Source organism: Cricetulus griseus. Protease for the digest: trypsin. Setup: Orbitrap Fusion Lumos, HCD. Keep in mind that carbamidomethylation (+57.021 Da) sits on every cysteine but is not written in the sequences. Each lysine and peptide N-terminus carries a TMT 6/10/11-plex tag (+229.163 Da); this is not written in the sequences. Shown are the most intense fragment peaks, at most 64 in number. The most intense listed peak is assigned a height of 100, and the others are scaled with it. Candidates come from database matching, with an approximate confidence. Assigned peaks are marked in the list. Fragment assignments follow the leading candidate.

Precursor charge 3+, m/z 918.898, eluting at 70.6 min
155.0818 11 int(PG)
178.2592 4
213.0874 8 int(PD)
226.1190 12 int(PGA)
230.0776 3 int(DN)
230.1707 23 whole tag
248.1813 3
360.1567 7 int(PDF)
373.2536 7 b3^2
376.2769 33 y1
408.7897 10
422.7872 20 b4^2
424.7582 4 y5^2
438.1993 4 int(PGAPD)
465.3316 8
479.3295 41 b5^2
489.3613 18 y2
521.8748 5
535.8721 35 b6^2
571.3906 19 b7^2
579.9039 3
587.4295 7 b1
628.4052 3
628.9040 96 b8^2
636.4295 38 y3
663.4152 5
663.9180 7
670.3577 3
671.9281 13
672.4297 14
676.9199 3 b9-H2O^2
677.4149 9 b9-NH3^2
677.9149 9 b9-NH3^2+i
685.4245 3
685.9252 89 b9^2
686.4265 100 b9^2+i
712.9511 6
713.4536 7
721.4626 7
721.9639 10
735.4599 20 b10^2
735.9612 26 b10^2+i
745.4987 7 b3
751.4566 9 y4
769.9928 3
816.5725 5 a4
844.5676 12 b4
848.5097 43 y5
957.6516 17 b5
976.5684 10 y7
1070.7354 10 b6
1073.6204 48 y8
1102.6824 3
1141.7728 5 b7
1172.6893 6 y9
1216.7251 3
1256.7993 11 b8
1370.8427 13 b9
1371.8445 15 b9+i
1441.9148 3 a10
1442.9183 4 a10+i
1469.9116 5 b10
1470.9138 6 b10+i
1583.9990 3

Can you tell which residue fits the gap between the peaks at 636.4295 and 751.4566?
The interval measures 115.0271 and matches aspartate (D), residue mass 115.0269.

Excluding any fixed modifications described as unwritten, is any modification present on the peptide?
No, none to report.

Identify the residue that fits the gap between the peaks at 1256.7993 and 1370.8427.
Delta = 114.0434; match: asparagine (N) (residue mass 114.0429).

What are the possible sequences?
KGTVLLADNVIVPGAPDFLK
Probability correct: 0.99
Other possibilities: none in contention

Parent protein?
Catechol O-methyltransferase (Comt, G3HEP7), residues 206 to 225 (not unique: other genes encoding it, 1).

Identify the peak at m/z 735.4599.
m/z 735.4599, ion b10^2, the first 10 residues (KGTVLLADNV), charge 2+.

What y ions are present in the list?
y1, y2, y3, y4, y5, y7, y8 and y9.